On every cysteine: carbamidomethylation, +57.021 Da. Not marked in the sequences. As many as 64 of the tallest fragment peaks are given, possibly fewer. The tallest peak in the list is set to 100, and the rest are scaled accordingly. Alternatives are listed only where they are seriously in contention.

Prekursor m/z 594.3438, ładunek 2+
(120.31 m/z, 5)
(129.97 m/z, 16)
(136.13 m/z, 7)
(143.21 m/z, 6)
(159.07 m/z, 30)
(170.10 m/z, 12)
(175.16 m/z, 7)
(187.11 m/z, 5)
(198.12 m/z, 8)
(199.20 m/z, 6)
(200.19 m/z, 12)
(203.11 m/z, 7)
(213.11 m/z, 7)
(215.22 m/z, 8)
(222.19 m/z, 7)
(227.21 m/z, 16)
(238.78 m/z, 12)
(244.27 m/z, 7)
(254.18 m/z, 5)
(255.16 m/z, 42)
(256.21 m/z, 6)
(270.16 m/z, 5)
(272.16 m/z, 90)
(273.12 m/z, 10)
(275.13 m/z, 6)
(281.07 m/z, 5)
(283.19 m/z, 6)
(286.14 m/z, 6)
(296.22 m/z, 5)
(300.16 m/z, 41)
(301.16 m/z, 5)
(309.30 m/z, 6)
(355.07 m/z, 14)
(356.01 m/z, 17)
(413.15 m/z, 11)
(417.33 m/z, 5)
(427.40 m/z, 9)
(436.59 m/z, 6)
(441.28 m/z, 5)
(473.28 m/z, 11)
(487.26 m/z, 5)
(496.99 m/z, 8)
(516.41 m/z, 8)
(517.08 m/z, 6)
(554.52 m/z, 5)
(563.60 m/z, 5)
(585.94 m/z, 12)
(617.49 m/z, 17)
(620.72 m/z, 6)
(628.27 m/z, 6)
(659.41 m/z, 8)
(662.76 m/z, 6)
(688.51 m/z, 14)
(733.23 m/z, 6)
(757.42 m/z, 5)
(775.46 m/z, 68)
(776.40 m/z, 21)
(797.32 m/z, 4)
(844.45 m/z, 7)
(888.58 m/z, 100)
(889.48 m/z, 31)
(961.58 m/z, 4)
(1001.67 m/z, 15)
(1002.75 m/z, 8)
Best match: WLLSATVLER [confident]
Explained intensity: 51%; Cleavages seen: 8 of 9; Precursor neutral mass: 1186.673 Da
Peaks accounted for:
(120.31 m/z, 5) (?)
(129.97 m/z, 16) (?)
(136.13 m/z, 7) (?)
(143.21 m/z, 6) (?)
(159.07 m/z, 30) (?)
(170.10 m/z, 12) (?)
(175.16 m/z, 7) (y1)
(187.11 m/z, 5) (?)
(198.12 m/z, 8) (?)
(199.20 m/z, 6) (?)
(200.19 m/z, 12) (?)
(203.11 m/z, 7) (?)
(213.11 m/z, 7) (?)
(215.22 m/z, 8) (?)
(222.19 m/z, 7) (?)
(227.21 m/z, 16) (?)
(238.78 m/z, 12) (?)
(244.27 m/z, 7) (?)
(254.18 m/z, 5) (?)
(255.16 m/z, 42) (?)
(256.21 m/z, 6) (?)
(270.16 m/z, 5) (?)
(272.16 m/z, 90) (a2)
(273.12 m/z, 10) (?)
(275.13 m/z, 6) (?)
(281.07 m/z, 5) (?)
(283.19 m/z, 6) (?)
(286.14 m/z, 6) (y2-H2O)
(296.22 m/z, 5) (?)
(300.16 m/z, 41) (b2)
(301.16 m/z, 5) (?)
(309.30 m/z, 6) (y5 2+)
(355.07 m/z, 14) (?)
(356.01 m/z, 17) (?)
(413.15 m/z, 11) (?)
(417.33 m/z, 5) (y3)
(427.40 m/z, 9) (?)
(436.59 m/z, 6) (?)
(441.28 m/z, 5) (?)
(473.28 m/z, 11) (?)
(487.26 m/z, 5) (?)
(496.99 m/z, 8) (?)
(516.41 m/z, 8) (y4)
(517.08 m/z, 6) (?)
(554.52 m/z, 5) (?)
(563.60 m/z, 5) (?)
(585.94 m/z, 12) (?)
(617.49 m/z, 17) (y5)
(620.72 m/z, 6) (?)
(628.27 m/z, 6) (?)
(659.41 m/z, 8) (?)
(662.76 m/z, 6) (?)
(688.51 m/z, 14) (y6)
(733.23 m/z, 6) (?)
(757.42 m/z, 5) (y7-H2O)
(775.46 m/z, 68) (y7)
(776.40 m/z, 21) (y7 iso1)
(797.32 m/z, 4) (?)
(844.45 m/z, 7) (?)
(888.58 m/z, 100) (y8)
(889.48 m/z, 31) (y8 iso1)
(961.58 m/z, 4) (?)
(1001.67 m/z, 15) (y9)
(1002.75 m/z, 8) (y9 iso1)

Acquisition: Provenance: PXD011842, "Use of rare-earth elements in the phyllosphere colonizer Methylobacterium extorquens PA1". The sample was obtained from Methylorubrum extorquens PA1. Protease: trypsin. Setup: Orbitrap Fusion, HCD. Fragment m/z values are accurate only to about 0.5.